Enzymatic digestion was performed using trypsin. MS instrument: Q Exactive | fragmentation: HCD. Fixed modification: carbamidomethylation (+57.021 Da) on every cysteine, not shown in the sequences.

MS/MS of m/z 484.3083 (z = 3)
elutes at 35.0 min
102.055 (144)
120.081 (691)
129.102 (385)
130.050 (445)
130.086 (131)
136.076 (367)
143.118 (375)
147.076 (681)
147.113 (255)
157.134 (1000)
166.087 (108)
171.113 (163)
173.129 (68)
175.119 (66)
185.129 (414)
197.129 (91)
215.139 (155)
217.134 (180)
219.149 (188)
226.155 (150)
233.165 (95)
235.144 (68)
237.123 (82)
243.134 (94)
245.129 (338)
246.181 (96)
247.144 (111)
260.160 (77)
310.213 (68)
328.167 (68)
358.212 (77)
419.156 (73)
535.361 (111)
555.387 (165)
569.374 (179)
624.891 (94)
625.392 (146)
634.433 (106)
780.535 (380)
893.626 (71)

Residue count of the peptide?
The peptide has 13 residues.

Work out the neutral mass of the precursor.
It is 1449.903 Da, since (m/z − 1.00728) × 3 gives that value.

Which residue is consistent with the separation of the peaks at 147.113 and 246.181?
The two peaks differ by 99.068; this matches valine (V), residue mass 99.068.

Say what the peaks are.
147.113,y1 +K
246.181,y2 +V
555.387,y5 +PVL
780.535,y7 +PK
893.626,y8 +L
569.374,y10++ +PF
185.129,b2 +AL
129.102,y1-H2O
130.086,y1-NH3
624.891,y11-H2O++
157.134,a2
197.129,int(PV)
215.139,int(LE-CO)
217.134,int(PF-CO)
226.155,int(PK)
243.134,int(LE)
245.129,int(PF)
310.213,int(PVL)
358.212,int(PFL)
535.361,int(PKPVL)
634.433,int(PKPVLV)
102.055,immonium E
120.081,immonium F

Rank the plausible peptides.
1) ALEPFLPKPVLVK: very strong, 99%

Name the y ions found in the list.
y1, y2, y5, y7, y8 and y10.

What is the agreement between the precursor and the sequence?
Taking 484.3059 as the calculated m/z, the error equals +4.9 ppm.

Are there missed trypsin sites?
Missed cleavages: none.

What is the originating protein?
Probable glycine dehydrogenase (decarboxylating) subunit 2 (gcvPB, B5Y9D3, Coprothermobacter proteolyticus), residues 285 to 297.